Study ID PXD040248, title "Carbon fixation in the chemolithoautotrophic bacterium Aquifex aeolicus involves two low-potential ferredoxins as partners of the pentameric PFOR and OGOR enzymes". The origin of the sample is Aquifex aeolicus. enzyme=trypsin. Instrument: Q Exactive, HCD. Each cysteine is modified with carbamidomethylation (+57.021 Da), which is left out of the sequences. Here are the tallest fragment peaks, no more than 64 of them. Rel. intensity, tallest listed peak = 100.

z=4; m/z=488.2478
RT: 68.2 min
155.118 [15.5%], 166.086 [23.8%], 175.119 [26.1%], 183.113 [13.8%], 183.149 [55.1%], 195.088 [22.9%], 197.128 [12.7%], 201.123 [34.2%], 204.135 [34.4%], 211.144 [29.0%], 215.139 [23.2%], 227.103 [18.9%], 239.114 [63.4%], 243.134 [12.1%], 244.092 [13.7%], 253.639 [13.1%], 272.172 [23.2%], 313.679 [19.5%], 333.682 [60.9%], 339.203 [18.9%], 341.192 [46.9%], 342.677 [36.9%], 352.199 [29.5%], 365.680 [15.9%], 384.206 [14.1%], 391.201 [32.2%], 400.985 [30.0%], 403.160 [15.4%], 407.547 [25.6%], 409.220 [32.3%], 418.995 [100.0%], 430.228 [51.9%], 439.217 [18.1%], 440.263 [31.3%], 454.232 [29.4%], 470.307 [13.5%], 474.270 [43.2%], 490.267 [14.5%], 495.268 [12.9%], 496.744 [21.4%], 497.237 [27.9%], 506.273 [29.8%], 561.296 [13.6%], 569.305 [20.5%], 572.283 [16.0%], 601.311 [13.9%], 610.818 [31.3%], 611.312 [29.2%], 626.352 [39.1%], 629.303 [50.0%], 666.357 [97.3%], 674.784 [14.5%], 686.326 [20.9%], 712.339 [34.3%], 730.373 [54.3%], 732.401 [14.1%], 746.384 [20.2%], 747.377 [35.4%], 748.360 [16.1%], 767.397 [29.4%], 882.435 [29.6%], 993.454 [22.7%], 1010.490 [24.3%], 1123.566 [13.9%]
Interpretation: THIGYGTPLQDTPEVHGK
Match confidence: confident
Lower-ranked matches: -
Modified residues: none; Theoretical neutral mass: 1948.9643 Da; From protein: Transketolase (tkt, O67642); Location: 274-291
Interpreted peaks: y2 = 204.14 | y3 = 341.19 | y4 = 440.26 | y5 = 569.31 | y6 = 666.36 | y6++ = 333.68 | y7 = 767.40 | y7++ = 384.21 | y8 = 882.44 | y9 = 1010.49 | y10 = 1123.57 | y11++ = 610.82 | y11+++ = 407.55 | b2 = 239.11 | b3 = 352.20 | b4 = 409.22 | b5 = 572.28 | b6 = 629.30 | b7++ = 365.68 | y9-NH3 = 993.45 | y9-H2O++ = 496.74 | y9-NH3++ = 497.24 | b7-H2O = 712.34 | a6 = 601.31 | int. PL-CO = 183.15 | int. HG = 195.09 | int. PL = 211.14 | int. PE = 227.10 | int. QD = 244.09 | int. PLQ = 339.20 | int. PLQD = 454.23